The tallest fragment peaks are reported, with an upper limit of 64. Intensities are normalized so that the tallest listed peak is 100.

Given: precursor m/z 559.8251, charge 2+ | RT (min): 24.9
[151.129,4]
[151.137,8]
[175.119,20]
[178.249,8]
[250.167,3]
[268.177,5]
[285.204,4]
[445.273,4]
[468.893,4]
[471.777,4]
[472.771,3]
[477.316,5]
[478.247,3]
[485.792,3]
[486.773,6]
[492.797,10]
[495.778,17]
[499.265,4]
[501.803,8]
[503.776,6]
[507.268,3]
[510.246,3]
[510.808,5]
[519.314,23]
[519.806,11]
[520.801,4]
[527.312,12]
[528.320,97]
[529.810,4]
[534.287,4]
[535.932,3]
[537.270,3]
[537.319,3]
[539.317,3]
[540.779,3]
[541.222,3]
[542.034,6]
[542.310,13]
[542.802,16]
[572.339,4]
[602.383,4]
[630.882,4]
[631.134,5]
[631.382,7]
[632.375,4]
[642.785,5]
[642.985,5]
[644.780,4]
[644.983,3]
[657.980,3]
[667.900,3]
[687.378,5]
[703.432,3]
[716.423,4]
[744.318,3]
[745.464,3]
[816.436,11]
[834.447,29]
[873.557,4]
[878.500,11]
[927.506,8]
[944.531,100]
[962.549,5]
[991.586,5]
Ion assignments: 175.119 = y1+, 687.378 = y6+, 834.447 = y7+, 495.778 = y8++, 285.204 = b2+, 602.383 = b5+, 716.423 = b6+, 944.531 = b8+, 472.771 = b8++, 499.265 = y4-H2O+, 816.436 = y7-H2O+, 486.773 = y8-H2O++, 268.177 = b2-NH3+, 927.506 = b8-NH3+
Candidates:
1) KRFGLNIDR (99%)
Mods: none
Monoisotopic mass: 1117.6356 Da
Intensity explained: 38%
Bond coverage: 6 of 8
Source protein: NADH dehydrogenase [ubiquinone] iron-sulfur protein 5 (NDUFS5, O43920)
Position in protein: 8-16
Organism: Homo sapiens
Neutral mass: 1117.636 Da
Stretches of unproven order: G4-L5, I7-D8
Likely co-fragmented peptide: KLFEKVKEV/2 at m/z 560.34, with 745.464 = b6+, 873.557 = b7+, 878.500 = y7+, 991.586 = y8+

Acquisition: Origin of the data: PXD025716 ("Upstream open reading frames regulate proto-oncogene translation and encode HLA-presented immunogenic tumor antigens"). Organism(s): Homo sapiens. No enzymatic digestion preceded the measurement of these peptides. Dissociation method: CID.